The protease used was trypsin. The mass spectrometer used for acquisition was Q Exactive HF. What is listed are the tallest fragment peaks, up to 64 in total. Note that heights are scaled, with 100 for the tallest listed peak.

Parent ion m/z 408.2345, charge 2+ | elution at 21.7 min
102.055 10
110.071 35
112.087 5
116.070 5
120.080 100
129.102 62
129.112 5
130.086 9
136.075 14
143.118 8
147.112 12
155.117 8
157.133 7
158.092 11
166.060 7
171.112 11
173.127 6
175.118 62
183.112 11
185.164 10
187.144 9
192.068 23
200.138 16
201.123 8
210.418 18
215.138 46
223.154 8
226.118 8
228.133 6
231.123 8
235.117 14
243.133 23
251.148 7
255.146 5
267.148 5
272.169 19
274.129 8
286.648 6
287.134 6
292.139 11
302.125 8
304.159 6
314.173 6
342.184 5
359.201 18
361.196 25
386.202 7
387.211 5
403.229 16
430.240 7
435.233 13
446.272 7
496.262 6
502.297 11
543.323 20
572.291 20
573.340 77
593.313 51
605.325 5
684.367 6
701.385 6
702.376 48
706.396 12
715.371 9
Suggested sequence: IEAVVER
Conf.: uncertain, 50%
Could also be: LEAVVER, uncertain, 50%
Observed mass: 814.454 Da
Fragment ions (first sequence): 175.118: y1, 304.159: y2, 403.229: y3, 502.297: y4, 573.340: y5, 702.376: y6, 243.133: b2, 314.173: b3, 158.092: y1-NH3, 287.134: y2-NH3, 386.202: y3-NH3, 684.367: y6-H2O, 215.138: a2, 102.055: immonium E, 112.087: immonium R-NH3, 129.112: immonium R
Looks chimeric with: NLGPHLPHPSR [z=3] - 228.133: b2, 359.201: y3, 496.262: y4, 593.313: y5, 706.396: y6